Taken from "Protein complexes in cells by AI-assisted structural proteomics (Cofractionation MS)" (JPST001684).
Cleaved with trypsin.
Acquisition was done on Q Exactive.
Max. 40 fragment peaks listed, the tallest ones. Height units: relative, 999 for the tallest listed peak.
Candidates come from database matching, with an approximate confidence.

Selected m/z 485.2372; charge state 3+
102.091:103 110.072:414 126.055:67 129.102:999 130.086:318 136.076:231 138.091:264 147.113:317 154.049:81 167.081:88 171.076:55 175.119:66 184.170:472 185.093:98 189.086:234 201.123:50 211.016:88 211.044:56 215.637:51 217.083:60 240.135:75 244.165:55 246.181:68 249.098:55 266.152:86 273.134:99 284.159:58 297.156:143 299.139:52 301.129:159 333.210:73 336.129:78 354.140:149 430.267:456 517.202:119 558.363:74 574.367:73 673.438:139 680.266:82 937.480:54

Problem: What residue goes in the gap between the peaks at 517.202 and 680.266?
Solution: Difference 163.064, in line with tyrosine (Y) (residue mass 163.063).

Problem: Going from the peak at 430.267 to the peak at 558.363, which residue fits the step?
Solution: That is a gap of 128.096, so it matches lysine (K) (residue mass 128.095).

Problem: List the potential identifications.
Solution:
* SEHYYSEKPSVK [firm]

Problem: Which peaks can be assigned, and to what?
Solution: {"147.11": "y1", "246.18": "y2", "333.21": "y3", "430.27": "y4", "215.64": "y4(2+)", "558.36": "y5", "217.08": "b2", "354.14": "b3", "517.20": "b4", "680.27": "b5", "129.10": "y1-H2O", "130.09": "y1-NH3", "336.13": "b3-H2O", "189.09": "a2", "167.08": "PS-H2O internal", "185.09": "PS internal", "266.15": "PSV-H2O internal", "273.13": "HY-CO internal", "284.16": "PSV internal", "301.13": "HY internal", "110.07": "imm. H", "136.08": "imm. Y"}

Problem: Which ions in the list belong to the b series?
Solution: b2, b3, b4 and b5.